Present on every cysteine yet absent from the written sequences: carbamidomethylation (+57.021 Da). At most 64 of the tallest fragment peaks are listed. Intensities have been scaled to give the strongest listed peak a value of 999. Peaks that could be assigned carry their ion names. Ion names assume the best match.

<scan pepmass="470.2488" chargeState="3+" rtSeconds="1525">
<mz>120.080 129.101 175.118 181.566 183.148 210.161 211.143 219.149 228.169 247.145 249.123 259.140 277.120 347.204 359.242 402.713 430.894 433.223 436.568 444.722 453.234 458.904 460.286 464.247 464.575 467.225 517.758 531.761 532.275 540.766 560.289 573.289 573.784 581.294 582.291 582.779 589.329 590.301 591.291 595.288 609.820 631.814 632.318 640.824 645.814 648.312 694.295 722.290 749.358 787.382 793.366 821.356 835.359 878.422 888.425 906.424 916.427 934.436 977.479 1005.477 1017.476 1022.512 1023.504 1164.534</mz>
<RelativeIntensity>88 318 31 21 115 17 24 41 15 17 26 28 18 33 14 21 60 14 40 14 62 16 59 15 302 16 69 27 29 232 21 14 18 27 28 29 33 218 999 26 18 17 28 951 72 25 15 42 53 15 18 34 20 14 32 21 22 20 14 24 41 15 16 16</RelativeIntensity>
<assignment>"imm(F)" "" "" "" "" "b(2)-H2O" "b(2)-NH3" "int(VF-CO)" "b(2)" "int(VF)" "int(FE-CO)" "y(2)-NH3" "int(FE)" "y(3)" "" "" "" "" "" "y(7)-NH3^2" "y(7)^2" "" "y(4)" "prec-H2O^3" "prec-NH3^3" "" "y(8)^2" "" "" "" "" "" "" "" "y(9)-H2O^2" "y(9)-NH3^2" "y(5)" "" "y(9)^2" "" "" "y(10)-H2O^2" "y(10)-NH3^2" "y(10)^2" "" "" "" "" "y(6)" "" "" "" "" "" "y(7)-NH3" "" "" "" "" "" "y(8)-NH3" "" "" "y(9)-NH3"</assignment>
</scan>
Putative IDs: {"KVFERCELART": "confident"}
Chemical formula: C60H101N19O18S; Mass error: -3.3 ppm; Intensity explained: 65%; Bonds covered: 8 of 10; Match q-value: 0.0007; From protein: Lysozyme C (LYZ, P61626); Observed mass: 1407.725 Da; Stretches of unproven order: A9-T11

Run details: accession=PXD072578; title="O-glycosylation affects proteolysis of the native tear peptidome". The sample was prepared from Homo sapiens. Experimental condition: material: tear fluid; extract: endogenous peptides (10 kDa filtrate). The peptides were analyzed without enzymatic digestion. Mass spectrometer Orbitrap Eclipse, fragmentation HCD.